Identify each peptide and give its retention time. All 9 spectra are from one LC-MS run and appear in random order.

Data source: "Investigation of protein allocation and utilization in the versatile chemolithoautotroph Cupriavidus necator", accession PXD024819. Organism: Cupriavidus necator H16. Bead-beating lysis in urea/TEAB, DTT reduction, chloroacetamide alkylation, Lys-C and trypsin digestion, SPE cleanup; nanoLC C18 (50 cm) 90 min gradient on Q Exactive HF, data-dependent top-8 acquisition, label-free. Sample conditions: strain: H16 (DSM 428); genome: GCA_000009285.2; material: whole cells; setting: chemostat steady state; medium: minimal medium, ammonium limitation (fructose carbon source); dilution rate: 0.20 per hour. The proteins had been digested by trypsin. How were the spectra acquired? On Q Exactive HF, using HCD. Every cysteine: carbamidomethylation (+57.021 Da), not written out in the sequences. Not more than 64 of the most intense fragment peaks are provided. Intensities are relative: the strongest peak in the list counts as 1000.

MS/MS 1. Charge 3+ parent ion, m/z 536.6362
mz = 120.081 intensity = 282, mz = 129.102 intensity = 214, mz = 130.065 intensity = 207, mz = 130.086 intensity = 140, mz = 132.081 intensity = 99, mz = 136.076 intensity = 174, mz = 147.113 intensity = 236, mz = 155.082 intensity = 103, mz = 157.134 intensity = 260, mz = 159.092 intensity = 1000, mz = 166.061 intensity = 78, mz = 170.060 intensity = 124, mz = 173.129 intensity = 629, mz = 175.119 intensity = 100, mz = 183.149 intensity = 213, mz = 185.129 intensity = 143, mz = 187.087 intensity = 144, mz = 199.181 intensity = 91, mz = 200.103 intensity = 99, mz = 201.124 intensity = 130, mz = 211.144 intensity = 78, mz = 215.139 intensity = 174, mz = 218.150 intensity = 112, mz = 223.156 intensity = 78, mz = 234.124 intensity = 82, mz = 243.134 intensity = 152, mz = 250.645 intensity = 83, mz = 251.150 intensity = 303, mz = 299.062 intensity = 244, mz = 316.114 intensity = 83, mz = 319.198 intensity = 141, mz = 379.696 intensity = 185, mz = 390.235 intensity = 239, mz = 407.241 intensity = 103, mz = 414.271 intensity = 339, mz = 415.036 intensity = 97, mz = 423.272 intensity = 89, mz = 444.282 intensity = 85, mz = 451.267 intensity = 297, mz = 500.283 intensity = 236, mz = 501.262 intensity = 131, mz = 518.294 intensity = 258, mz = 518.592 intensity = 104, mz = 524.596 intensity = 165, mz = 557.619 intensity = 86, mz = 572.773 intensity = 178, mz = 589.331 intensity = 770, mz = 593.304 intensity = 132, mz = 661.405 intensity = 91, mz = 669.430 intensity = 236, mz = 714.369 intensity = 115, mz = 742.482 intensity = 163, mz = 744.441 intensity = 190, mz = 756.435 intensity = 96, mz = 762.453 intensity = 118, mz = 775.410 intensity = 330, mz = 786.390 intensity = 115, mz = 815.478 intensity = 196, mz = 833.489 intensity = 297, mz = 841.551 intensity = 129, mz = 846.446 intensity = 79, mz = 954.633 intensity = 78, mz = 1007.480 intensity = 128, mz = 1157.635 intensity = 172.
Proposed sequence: SILHPLTAWAQATAK, 0.99
Peak labels:
147.11 y1+
218.15 y2+
319.20 y3+
390.24 y4+
518.29 y5+
589.33 y6+
775.41 y7+
846.45 y8+
1157.64 y11+
201.12 b2+
451.27 b4+
661.41 b6+
762.45 b7+
833.49 b8+
129.10 y1-H2O+
130.09 y1-NH3+
500.28 y5-H2O+
501.26 y5-NH3+
250.65 y5-H2O++
379.70 y7-NH3++
744.44 b7-H2O+
815.48 b8-H2O+
173.13 a2+
423.27 a4+
183.15 internal PL-CO
200.10 internal AQ
211.14 internal PL
215.14 internal LT
223.16 internal LH-CO
251.15 internal LH
159.09 imm(W)
RT (min): 43.7

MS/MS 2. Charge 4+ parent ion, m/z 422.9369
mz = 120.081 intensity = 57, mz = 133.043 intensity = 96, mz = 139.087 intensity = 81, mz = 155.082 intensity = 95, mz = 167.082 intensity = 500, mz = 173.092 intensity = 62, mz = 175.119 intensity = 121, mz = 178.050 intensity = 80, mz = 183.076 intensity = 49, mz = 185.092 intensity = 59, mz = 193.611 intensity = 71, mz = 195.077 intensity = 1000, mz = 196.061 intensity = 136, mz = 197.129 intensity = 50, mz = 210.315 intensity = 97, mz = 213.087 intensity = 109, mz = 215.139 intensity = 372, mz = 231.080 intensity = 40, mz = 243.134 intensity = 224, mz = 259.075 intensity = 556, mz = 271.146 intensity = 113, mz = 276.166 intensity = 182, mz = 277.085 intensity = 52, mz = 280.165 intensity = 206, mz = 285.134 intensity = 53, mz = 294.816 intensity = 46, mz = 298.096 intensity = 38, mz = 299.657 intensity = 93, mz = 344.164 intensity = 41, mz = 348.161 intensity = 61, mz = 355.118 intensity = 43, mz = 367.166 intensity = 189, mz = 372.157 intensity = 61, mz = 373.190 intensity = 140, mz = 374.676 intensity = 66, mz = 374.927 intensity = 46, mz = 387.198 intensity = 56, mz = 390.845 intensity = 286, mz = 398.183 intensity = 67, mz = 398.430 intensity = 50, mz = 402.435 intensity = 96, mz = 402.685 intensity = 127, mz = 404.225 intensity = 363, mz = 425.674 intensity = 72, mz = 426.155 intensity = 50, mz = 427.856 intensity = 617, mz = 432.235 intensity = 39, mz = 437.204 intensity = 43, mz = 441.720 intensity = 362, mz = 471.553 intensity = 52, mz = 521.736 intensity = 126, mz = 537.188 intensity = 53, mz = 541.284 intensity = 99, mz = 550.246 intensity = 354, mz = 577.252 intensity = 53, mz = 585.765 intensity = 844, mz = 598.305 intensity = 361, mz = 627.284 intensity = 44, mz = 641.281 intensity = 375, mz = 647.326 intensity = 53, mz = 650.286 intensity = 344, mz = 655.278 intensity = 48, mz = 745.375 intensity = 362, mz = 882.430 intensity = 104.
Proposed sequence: EM(ox)LEAGCHFGHQTR, 0.99
Peak labels:
175.12 y1+
276.17 y2+
404.23 y3+
541.28 y4+
271.15 y4++
598.31 y5+
299.66 y5++
745.38 y6+
373.19 y6++
882.43 y7+
441.72 y7++
294.82 y7+++
521.74 y8++
348.16 y8+++
550.25 y9++
367.17 y9+++
585.77 y10++
390.85 y10+++
650.29 y11++
471.55 y12+++
277.09 b2+
387.20 y3-NH3+
193.61 y3-H2O++
577.25 y10-NH3++
641.28 y11-H2O++
213.09 b2-CH4SO+
259.08 b2-H2O+
372.16 b3-H2O+
215.14 internal LE-CO
243.13 internal LE
285.13 internal HF
298.10 internal CH
355.12 internal GCH
426.16 internal AGCH
120.08 imm(F)
133.04 imm(C(cam))
RT (min): 18.6

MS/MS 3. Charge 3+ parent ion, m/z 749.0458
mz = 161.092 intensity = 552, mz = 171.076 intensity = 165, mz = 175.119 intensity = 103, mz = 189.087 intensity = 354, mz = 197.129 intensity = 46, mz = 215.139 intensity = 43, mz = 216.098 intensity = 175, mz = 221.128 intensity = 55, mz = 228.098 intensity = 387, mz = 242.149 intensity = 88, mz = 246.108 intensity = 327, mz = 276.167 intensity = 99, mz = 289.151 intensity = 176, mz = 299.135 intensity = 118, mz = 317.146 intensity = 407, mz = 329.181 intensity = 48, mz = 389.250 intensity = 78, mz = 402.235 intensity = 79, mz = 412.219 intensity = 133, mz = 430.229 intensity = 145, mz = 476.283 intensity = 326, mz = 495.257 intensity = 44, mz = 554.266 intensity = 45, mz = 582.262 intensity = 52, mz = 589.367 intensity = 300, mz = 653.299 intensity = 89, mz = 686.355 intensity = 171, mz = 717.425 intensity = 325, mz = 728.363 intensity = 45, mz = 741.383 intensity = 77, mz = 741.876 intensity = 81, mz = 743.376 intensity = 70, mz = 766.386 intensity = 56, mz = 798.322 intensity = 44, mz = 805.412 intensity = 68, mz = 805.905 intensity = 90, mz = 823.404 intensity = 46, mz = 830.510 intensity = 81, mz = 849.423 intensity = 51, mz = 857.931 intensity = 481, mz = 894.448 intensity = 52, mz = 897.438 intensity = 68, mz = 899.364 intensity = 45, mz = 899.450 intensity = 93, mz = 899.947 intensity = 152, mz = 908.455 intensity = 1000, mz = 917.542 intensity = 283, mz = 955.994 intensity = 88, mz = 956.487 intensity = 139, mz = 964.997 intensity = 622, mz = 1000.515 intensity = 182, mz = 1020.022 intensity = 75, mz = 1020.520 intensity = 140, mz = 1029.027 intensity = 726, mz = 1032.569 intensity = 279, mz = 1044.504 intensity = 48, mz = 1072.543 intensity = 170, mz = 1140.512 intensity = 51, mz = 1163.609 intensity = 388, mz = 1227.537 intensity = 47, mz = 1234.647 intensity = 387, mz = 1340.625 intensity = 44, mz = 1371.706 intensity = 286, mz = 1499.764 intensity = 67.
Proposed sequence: TSGALTSQQHAMDSLQLSITR, 0.99
Peak labels:
175.12 y1+
276.17 y2+
389.25 y3+
476.28 y4+
589.37 y5+
717.43 y6+
830.51 y7+
917.54 y8+
1032.57 y9+
1163.61 y10+
1234.65 y11+
1371.71 y12+
686.36 y12++
1499.76 y13+
857.93 y15++
908.46 y16++
965.00 y17++
1000.52 y18++
1029.03 y19++
1072.54 y20++
189.09 b2+
246.11 b3+
317.15 b4+
430.23 b5+
741.38 y13-H2O++
741.88 y13-NH3++
805.41 y14-H2O++
805.91 y14-NH3++
849.42 y15-NH3++
899.45 y16-H2O++
899.95 y16-NH3++
955.99 y17-H2O++
956.49 y17-NH3++
1020.02 y19-H2O++
1020.52 y19-NH3++
171.08 b2-H2O+
228.10 b3-H2O+
299.14 b4-H2O+
412.22 b5-H2O+
728.36 b8-H2O+
161.09 a2+
289.15 a4+
402.24 a5+
743.38 parent-NH3+++
197.13 internal LT-H2O
215.14 internal LT
216.10 internal SQ
242.15 internal LQ
329.18 internal SLQ
RT (min): 41.0

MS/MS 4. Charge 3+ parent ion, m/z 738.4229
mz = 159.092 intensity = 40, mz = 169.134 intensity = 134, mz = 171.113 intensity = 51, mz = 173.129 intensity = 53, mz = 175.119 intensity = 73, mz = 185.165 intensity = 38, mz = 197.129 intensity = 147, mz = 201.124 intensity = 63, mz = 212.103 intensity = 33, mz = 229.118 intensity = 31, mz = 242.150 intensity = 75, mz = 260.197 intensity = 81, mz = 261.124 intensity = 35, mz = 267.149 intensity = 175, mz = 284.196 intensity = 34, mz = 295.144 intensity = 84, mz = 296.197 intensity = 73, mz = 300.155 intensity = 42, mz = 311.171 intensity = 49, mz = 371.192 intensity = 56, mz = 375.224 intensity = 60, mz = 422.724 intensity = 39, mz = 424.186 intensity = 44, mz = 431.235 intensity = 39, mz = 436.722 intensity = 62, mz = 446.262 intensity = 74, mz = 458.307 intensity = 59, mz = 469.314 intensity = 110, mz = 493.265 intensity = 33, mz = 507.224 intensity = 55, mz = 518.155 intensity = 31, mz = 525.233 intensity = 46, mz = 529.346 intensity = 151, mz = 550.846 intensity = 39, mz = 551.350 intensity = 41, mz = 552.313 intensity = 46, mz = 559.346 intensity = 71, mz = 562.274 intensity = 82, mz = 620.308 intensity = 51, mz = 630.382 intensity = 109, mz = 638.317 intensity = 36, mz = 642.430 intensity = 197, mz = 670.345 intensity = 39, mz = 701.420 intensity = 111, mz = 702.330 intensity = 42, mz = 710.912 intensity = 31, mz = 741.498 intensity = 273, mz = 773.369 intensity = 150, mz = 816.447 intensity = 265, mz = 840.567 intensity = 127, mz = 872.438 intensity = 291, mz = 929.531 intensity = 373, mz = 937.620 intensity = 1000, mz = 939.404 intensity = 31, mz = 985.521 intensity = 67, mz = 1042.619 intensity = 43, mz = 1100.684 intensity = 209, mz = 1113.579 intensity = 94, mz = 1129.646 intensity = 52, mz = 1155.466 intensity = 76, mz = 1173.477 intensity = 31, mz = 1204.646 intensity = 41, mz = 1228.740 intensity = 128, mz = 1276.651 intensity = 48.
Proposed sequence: VAIM(ox)MPNVLQYPVVLAAVLR, 0.85; VAIMM(ox)PNVLQYPVVLAAVLR, 0.10
Localization is not certain.
Peak labels (top candidate):
175.12 y1+
458.31 y4+
529.35 y5+
642.43 y6+
741.50 y7+
840.57 y8+
937.62 y9+
469.31 y9++
1100.68 y10+
550.85 y10++
1228.74 y11+
171.11 b2+
284.20 b3+
431.24 b4+
562.27 b5+
773.37 b7+
872.44 b8+
985.52 b9+
1113.58 b10+
1276.65 b11+
169.13 internal PV-CO
197.13 internal PV
212.10 internal PN
242.15 internal LQ
261.12 internal YP
296.20 internal PVV
311.17 internal PNV
552.31 internal PNVLQ
551.35 y10++ iso1
RT (min): 77.0

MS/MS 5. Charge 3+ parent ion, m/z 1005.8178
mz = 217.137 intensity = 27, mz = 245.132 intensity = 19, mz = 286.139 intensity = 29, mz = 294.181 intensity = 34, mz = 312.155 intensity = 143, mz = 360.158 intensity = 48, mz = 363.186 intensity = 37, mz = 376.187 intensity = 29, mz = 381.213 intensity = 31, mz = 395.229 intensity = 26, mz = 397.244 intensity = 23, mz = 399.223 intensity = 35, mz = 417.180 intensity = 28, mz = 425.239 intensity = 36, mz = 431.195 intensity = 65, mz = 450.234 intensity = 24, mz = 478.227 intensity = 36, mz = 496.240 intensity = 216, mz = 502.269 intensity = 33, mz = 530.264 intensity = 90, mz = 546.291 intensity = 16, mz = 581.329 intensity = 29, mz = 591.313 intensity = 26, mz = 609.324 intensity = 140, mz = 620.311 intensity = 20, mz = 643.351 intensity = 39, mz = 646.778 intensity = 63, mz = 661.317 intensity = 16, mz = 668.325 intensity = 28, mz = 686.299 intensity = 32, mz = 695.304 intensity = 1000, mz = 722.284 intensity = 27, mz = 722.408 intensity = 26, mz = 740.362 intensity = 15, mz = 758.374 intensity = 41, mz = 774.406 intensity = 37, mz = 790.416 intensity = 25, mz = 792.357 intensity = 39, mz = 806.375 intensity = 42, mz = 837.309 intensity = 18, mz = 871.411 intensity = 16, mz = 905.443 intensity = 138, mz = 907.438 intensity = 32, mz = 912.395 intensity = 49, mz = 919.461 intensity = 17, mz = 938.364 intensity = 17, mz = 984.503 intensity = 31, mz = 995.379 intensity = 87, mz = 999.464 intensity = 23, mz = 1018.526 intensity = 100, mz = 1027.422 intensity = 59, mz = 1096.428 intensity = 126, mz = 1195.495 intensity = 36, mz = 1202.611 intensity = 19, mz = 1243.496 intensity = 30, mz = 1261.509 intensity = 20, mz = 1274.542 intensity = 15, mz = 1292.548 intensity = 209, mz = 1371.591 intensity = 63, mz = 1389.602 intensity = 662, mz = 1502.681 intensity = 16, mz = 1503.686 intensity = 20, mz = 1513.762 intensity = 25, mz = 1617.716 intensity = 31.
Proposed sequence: MLDAVIDFLPSPVDIPPVTGTDEDDSEK, 0.99
Peak labels:
363.19 y3+
722.28 y6+
837.31 y7+
938.36 y8+
995.38 y9+
1096.43 y10+
1195.50 y11+
1292.55 y12+
646.78 y12++
1389.60 y13+
695.30 y13++
1502.68 y14+
1617.72 y15+
999.46 y19++
245.13 b2+
360.16 b3+
431.20 b4+
530.26 b5+
643.35 b6+
758.37 b7+
905.44 b8+
1018.53 b9+
1202.61 b11+
1513.76 b14+
1274.54 y12-H2O+
1371.59 y13-H2O+
686.30 y13-H2O++
740.36 b7-H2O+
217.14 a2+
502.27 a5+
286.14 internal DAV
294.18 internal PPV
312.16 internal PVD
376.19 internal IDF
381.21 internal PSPV
395.23 internal LPSP
399.22 internal LDAV
425.24 internal PVDI
496.24 internal PSPVD
609.32 internal PSPVDI
1503.69 y14+ iso1
RT (min): 74.3

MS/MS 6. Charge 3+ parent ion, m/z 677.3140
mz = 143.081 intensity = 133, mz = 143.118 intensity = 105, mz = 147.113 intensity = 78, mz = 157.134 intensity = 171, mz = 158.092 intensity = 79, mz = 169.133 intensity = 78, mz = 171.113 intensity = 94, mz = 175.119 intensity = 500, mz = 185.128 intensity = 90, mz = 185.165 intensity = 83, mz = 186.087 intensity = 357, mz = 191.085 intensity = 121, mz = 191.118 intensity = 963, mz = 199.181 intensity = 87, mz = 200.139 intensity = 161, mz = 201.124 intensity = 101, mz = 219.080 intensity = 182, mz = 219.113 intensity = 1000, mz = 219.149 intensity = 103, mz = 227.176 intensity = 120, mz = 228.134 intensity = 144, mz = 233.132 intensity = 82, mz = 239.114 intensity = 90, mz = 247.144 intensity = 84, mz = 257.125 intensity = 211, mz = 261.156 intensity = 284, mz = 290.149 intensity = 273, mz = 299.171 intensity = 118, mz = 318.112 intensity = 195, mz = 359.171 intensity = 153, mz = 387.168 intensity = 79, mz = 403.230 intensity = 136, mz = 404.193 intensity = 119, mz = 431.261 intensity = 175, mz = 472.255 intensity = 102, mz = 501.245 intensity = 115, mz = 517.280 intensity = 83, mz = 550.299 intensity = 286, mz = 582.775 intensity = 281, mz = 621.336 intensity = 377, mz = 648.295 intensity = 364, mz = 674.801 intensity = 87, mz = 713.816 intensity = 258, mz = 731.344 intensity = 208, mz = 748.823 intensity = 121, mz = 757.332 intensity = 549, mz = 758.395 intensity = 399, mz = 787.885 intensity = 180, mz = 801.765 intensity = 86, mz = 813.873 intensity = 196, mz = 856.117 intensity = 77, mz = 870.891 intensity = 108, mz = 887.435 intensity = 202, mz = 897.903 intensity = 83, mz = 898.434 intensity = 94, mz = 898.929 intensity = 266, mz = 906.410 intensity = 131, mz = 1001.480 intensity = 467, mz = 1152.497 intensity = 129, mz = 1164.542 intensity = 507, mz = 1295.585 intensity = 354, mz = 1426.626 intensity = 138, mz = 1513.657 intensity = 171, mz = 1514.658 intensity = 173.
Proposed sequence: FAANLSMMYNEHAFLDR, 0.99
Peak labels:
175.12 y1+
403.23 y3+
550.30 y4+
621.34 y5+
758.40 y6+
887.44 y7+
1001.48 y8+
501.25 y8++
1164.54 y9+
582.78 y9++
1295.59 y10+
648.30 y10++
1426.63 y11+
713.82 y11++
1513.66 y12+
757.33 y12++
813.87 y13++
906.41 y15++
219.11 b2+
290.15 b3+
404.19 b4+
517.28 b5+
870.89 b15++
158.09 y1-NH3+
748.82 y12-NH3++
897.90 y15-NH3++
387.17 b4-NH3+
191.12 a2+
143.08 internal AA
186.09 internal AN
191.09 internal SM-CO
200.14 internal NL-CO
201.12 internal LS
219.08 internal SM
228.13 internal NL
257.13 internal AAN
299.17 internal ANL
1514.66 y12+ iso1
RT (min): 49.4

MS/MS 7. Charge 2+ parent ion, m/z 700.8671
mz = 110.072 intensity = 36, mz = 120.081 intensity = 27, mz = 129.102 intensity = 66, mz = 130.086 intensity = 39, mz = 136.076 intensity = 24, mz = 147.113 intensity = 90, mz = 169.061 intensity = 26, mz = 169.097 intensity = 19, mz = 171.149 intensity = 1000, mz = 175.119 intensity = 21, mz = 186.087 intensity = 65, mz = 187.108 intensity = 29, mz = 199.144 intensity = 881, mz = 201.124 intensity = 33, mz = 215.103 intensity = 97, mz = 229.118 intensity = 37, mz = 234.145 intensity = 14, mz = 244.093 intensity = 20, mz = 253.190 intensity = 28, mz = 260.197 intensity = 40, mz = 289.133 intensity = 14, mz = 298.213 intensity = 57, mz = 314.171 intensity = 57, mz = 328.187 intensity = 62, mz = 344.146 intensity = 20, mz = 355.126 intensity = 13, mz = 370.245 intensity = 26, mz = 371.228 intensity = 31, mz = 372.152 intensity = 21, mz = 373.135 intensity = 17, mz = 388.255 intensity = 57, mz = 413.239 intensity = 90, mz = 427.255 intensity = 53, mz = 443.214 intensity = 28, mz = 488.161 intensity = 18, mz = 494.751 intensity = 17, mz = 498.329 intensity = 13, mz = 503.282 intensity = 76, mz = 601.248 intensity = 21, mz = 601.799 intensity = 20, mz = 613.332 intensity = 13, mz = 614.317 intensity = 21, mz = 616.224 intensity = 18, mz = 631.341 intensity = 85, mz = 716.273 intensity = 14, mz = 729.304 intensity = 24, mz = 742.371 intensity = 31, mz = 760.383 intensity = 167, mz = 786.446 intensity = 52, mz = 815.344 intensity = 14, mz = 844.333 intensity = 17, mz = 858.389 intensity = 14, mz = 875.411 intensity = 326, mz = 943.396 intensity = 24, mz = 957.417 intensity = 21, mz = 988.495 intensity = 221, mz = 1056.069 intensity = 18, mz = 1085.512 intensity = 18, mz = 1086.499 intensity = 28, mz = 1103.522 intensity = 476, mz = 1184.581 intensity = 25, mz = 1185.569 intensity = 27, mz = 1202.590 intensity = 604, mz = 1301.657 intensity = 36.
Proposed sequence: VVVDLDEQDQIK, 0.99
Peak labels:
147.11 y1+
260.20 y2+
388.26 y3+
503.28 y4+
631.34 y5+
760.38 y6+
875.41 y7+
988.50 y8+
494.75 y8++
1103.52 y9+
1202.59 y10+
601.80 y10++
1301.66 y11+
199.14 b2+
298.21 b3+
413.24 b4+
129.10 y1-H2O+
130.09 y1-NH3+
370.25 y3-H2O+
371.23 y3-NH3+
613.33 y5-H2O+
614.32 y5-NH3+
742.37 y6-H2O+
858.39 y7-NH3+
1085.51 y9-H2O+
1086.50 y9-NH3+
1184.58 y10-H2O+
1185.57 y10-NH3+
171.15 a2+
187.11 internal VD-CO
201.12 internal DL-CO
215.10 internal VD
229.12 internal DL
244.09 internal QD
314.17 internal VVD
328.19 internal VDL
344.15 internal DLD
355.13 internal DEQ-H2O
372.15 internal QDQ
373.14 internal DEQ
427.26 internal VVDL
443.21 internal VDLD
488.16 internal DEQD
RT (min): 36.9

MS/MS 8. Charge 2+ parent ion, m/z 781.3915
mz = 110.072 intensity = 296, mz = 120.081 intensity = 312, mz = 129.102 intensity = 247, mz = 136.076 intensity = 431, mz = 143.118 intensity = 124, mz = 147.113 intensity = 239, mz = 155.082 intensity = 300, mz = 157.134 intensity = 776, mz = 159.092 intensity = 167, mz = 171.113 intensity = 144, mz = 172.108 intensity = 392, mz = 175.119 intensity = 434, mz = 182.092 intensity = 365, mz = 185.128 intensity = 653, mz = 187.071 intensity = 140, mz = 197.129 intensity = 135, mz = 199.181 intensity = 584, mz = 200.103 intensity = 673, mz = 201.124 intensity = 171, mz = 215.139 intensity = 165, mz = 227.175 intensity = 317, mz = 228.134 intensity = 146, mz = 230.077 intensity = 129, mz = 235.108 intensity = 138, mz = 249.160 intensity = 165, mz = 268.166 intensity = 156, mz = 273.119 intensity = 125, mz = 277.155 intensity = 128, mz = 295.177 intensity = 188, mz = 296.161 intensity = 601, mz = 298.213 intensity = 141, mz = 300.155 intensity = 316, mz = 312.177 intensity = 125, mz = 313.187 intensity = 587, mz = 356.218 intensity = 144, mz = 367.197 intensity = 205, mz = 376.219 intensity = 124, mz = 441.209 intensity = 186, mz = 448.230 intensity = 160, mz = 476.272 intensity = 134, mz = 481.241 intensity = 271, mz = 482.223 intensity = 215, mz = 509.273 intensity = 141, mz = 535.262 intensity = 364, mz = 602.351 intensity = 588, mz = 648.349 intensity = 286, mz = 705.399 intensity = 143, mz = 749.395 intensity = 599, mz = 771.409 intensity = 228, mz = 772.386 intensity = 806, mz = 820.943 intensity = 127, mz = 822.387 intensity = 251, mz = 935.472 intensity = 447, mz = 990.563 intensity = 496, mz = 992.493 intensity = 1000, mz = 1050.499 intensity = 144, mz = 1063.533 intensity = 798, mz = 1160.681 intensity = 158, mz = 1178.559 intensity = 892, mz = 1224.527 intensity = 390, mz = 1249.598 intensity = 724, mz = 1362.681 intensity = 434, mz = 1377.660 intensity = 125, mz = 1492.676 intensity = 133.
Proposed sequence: QALADAGWTLSSWR, 0.99
Peak labels:
175.12 y1+
448.23 y3+
535.26 y4+
648.35 y5+
749.40 y6+
935.47 y7+
992.49 y8+
1063.53 y9+
1178.56 y10+
1249.60 y11+
1362.68 y12+
200.10 b2+
313.19 b3+
182.09 b2-H2O+
295.18 b3-H2O+
296.16 b3-NH3+
367.20 b4-NH3+
481.24 b5-H2O+
482.22 b5-NH3+
172.11 a2+
772.39 parent-H2O++
157.13 internal AL-CO
185.13 internal AL
187.07 internal AD
197.13 internal TL-H2O
201.12 internal LS
215.14 internal TL
300.16 internal LAD
159.09 imm(W)
RT (min): 52.5

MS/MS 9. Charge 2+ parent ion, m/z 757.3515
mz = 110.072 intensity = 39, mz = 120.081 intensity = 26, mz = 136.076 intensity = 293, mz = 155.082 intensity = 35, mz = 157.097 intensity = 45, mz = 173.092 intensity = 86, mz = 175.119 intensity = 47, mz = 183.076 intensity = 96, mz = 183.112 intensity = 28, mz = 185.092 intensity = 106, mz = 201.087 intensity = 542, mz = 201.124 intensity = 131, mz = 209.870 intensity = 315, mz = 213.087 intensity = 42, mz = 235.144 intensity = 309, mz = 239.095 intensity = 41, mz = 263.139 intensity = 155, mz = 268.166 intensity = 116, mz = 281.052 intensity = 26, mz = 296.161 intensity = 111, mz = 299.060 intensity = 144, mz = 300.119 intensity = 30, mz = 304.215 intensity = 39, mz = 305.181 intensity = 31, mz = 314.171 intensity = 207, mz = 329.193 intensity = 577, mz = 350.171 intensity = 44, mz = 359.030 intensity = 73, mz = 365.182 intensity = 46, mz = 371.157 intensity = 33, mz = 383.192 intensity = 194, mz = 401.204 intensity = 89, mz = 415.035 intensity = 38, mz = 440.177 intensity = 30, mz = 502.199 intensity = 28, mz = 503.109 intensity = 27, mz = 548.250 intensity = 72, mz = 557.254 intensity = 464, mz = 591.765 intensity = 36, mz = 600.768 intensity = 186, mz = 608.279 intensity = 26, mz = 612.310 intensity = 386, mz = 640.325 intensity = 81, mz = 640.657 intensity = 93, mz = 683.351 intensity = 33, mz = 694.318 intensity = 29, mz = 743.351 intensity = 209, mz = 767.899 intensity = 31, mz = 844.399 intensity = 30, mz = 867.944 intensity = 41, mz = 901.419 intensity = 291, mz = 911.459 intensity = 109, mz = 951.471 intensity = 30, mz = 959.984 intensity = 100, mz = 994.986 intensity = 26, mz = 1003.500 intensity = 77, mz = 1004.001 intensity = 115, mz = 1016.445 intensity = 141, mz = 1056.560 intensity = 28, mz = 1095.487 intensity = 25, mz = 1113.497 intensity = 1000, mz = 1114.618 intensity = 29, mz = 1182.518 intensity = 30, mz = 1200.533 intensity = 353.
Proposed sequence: EAISPDGTMPADGPR, 0.99
Peak labels:
175.12 y1+
329.19 y3+
612.31 y6+
743.35 y7+
844.40 y8+
901.42 y9+
1016.45 y10+
1113.50 y11+
557.25 y11++
1200.53 y12+
600.77 y12++
201.09 b2+
314.17 b3+
401.20 b4+
1095.49 y11-H2O+
548.25 y11-H2O++
1182.52 y12-H2O+
591.77 y12-H2O++
183.08 b2-H2O+
296.16 b3-H2O+
383.19 b4-H2O+
173.09 a2+
155.08 internal GP
157.10 internal SP-CO
183.11 internal IS-H2O
185.09 internal SP
201.12 internal IS
213.09 internal PD
300.12 internal SPD
371.16 internal PDGT
502.20 internal PDGTM
RT (min): 30.6